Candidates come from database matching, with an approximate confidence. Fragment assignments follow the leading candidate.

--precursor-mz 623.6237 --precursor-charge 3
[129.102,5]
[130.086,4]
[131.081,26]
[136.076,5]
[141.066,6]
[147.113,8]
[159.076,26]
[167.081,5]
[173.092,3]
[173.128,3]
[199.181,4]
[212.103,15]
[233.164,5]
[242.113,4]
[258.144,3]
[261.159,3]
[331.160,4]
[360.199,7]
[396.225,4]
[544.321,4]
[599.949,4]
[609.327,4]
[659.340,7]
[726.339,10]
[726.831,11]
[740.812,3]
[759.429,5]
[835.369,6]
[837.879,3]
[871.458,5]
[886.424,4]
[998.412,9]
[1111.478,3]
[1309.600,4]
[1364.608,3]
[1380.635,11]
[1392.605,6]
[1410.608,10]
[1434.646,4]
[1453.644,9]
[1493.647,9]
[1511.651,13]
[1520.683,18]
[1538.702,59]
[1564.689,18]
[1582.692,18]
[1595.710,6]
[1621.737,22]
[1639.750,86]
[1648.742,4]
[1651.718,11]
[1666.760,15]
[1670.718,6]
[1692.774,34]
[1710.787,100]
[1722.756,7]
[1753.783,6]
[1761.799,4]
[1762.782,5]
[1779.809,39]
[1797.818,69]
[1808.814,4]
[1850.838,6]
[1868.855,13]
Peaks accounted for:
ion	m/z
y1	147.11
y5	609.33
y7	871.46
y11	1309.60
y12	1380.64
y13 2+	726.34
y14	1538.70
y15	1639.75
y16	1710.79
y17	1797.82
y17 3+	599.95
b2	159.08
b4	331.16
b8	659.34
b11	998.41
b17	1722.76
y1-H2O	129.10
y1-NH3	130.09
y2-H2O	258.14
y13-NH3	1434.65
y14-H2O	1520.68
y15-H2O	1621.74
y16-H2O	1692.77
y17-H2O	1779.81
b2-H2O	141.07
b3-H2O	212.10
a2	131.08
prec	1868.86
int(AT)	173.09
imm. Y	136.08
Match: ASATSAAVVSDYVGYLEK with a calcium ion in place of two protons (+37.947 Da) (unlocalised), 0.90
Measured neutral mass: 1867.849 Da

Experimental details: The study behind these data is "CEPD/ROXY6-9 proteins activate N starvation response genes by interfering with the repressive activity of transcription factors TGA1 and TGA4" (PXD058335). Source species: Arabidopsis thaliana. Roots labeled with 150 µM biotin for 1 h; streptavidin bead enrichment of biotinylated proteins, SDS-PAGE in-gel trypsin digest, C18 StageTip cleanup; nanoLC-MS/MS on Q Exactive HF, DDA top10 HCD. Sample details: strain: Col-0; material: root; treatment: biotin 150 µM, 1 h; extract: streptavidin pull-down of biotinylated proteins. Enzyme used for proteolysis: trypsin. Mass spectrometer: Q Exactive HF. Processing: isotope clusters collapsed and converted to charge 1; other peaks left as measured.